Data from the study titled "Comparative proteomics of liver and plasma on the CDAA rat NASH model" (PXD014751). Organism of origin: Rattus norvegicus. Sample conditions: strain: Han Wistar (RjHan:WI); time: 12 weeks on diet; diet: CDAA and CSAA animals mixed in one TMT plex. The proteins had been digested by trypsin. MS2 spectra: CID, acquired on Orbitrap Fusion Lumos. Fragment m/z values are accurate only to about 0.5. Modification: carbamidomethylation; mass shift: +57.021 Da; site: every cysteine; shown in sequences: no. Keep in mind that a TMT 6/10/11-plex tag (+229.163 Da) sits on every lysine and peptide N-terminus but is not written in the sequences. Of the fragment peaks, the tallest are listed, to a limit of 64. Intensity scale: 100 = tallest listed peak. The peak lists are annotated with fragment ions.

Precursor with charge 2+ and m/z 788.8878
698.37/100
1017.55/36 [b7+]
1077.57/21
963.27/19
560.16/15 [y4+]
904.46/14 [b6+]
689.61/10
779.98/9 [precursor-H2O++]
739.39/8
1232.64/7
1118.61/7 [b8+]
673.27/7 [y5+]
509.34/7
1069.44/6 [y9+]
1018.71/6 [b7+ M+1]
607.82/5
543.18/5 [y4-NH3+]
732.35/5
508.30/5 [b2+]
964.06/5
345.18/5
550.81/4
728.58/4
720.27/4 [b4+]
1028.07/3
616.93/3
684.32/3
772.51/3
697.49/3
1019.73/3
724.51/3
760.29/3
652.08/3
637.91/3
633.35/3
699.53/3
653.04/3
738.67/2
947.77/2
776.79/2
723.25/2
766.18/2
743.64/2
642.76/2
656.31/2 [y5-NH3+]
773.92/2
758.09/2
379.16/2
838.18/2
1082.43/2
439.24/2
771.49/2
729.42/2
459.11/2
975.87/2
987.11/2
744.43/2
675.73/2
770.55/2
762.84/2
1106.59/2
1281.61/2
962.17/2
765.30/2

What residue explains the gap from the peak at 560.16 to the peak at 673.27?
A gap of 113.11 fits leucine or isoleucine (L/I), residue mass 113.08.

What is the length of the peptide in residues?
11 residues in total.

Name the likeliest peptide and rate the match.
DYPDALITNYY
Conf.: 99%
Next best: n/a

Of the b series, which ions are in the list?
b2, b4, b6, b7 and b8.

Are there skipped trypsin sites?
No site was missed.

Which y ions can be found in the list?
y4, y5 and y9.

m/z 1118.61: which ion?
m/z 1118.61 is due to b8+, that is, the first 8 residues (DYPDALIT), charge 1+.